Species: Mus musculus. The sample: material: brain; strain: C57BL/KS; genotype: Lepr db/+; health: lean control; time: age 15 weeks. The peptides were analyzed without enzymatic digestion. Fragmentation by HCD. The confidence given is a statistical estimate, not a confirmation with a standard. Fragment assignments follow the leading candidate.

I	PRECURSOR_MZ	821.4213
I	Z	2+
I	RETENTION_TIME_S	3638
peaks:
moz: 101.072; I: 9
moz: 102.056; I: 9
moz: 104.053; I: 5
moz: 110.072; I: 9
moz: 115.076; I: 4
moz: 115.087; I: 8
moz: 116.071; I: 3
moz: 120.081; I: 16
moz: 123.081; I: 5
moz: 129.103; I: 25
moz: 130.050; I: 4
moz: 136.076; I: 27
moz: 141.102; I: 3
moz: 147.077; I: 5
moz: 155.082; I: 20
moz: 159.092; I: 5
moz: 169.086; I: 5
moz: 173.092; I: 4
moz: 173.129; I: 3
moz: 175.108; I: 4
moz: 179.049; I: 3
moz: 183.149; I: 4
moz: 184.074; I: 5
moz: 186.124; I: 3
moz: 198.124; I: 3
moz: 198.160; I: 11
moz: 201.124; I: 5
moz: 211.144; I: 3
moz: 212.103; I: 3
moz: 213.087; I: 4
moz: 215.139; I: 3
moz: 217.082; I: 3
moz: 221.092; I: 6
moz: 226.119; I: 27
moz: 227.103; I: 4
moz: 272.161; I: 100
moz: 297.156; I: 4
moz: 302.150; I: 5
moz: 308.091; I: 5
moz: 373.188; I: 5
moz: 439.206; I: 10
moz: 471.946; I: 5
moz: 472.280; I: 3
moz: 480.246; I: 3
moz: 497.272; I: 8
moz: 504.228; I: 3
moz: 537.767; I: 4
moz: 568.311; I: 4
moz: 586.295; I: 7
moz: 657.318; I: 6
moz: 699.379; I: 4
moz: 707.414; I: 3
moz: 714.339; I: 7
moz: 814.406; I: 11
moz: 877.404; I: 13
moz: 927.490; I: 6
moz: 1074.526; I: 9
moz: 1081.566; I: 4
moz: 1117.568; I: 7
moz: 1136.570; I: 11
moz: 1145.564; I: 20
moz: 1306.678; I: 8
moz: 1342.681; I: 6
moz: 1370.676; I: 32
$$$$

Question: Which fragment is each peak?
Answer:
ion	m/z
y2	175.11
y3	272.16
y5	497.27
y6	568.31
b5	586.30
b6	699.38
b7	814.41
b8	927.49
b9	1074.53
b9^2+	537.77
b10	1145.56
b12	1370.68
y5-17	480.25
b10-64	1081.57
b12-64	1306.68
a10	1117.57
a12	1342.68
APQ internal	297.16
immonium Q	101.07
immonium M	104.05

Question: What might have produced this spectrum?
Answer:
1) RNLSDIDLM[Oxidation]APQPGV (confidence 0.99)

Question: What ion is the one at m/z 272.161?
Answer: Peak at m/z 272.161, assigned y3: the last 3 residues (PGV), charge 1+.

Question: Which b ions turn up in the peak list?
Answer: b5, b6, b7, b8, b9, b10 and b12.

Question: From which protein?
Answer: Mitochondrial import receptor subunit TOM6 homolog (Tomm6, Q9CQN3), residues 60 to 74.